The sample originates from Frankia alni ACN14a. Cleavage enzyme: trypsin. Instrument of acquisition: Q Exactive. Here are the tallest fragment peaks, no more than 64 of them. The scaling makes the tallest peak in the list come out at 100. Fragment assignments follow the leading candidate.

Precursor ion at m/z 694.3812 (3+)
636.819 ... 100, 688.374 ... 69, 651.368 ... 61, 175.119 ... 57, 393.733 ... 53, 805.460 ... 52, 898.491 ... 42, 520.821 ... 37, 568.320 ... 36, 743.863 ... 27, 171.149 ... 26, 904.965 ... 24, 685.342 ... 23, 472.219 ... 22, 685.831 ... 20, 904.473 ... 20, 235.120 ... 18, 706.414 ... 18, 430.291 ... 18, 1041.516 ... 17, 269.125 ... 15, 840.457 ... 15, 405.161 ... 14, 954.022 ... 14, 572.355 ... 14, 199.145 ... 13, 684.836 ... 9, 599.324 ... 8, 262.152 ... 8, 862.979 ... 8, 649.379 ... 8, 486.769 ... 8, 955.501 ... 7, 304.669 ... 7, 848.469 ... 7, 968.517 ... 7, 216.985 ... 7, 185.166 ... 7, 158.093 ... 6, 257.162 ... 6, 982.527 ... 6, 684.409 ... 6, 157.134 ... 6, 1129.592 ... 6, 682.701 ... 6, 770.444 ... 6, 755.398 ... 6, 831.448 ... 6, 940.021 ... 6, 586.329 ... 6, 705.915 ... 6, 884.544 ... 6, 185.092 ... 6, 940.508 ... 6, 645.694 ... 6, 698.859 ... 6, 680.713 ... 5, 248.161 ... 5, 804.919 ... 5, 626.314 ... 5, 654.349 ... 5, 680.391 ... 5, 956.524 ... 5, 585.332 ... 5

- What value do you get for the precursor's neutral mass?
  2080.122 Da, i.e. (m/z − 1.00728) × 3.

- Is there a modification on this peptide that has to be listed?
  None.

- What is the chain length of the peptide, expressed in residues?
  The peptide is 19 residues long.

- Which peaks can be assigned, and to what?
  {"y1 +R": 175.119, "y5": 572.355, "y8 +AQI": 884.544, "y9(2+) +R": 520.821, "y12(2+) +AAD": 649.379, "y13(2+) +L": 705.915, "y15(2+) +AQ": 805.460, "y16(2+) +D": 862.979, "y17(2+) +A": 898.491, "y18(3+) +R": 651.368, "b4": 472.219, "b10": 1041.516, "b13(2+) +RAQ": 698.859, "b14(2+) +I": 755.398, "b15(2+) +V": 804.919, "b16(2+) +A": 840.457, "b17(2+) +Q": 904.473, "b18(2+) +V": 954.022, "y1-17": 158.093, "y2-17": 257.162, "b2-17": 269.125, "b12-17(2+)": 626.314, "b16-18(2+)": 831.448, "p-18(3+)": 688.374}

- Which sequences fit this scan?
  ERADAQLAADRAQIVAQVR - 0.99